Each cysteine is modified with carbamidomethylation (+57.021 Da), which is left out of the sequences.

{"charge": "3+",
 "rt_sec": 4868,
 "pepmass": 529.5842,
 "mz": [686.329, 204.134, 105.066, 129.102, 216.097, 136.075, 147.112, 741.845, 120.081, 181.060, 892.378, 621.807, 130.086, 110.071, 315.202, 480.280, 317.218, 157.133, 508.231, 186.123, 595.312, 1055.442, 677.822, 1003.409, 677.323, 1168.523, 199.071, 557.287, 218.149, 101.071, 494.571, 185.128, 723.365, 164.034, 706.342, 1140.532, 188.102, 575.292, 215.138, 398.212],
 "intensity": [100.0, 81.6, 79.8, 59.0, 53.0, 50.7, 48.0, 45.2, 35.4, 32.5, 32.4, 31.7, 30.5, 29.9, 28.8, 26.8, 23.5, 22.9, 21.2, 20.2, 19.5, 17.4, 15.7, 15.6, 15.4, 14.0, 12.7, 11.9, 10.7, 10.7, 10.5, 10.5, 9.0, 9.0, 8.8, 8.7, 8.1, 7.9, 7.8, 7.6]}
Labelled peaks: 147.112: y1 +K, 204.134: y2 +G, 317.218: y3 +L, 480.280: y4 +Y, 595.312: y5 +D, 723.365: y6 +Q, 557.287: y9++ +RSF, 621.807: y10++ +E, 686.329: y11++ +E, 216.097: b2 +SQ, 129.102: y1-H2O, 130.086: y1-NH3, 186.123: y2-H2O, 706.342: y6-NH3, 677.323: y11-H2O++, 677.822: y11-NH3++, 741.845: y12-NH3++, 199.071: b2-NH3, 188.102: a2, 101.071: immonium Q, 120.081: immonium F, 136.075: immonium Y
Best match: SQEERSFQDYLGK [high]
Modified residues: none; Elemental formula: C68H103N19O25; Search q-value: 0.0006; Organism: Homo sapiens; Precursor neutral mass: 1585.731 Da; Specificity: one end was not made by the enzyme; Order not fixed by the main ion series: S1-Q2, R5-F7

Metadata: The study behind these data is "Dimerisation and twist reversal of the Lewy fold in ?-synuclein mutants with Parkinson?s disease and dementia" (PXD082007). Species sampled: Homo sapiens. The sample: material: brain; extract: sarkosyl-insoluble fraction; method: label-free LC-MS/MS, Q Exactive Plus. Proteins were digested with trypsin. For these spectra the fragmentation method was HCD.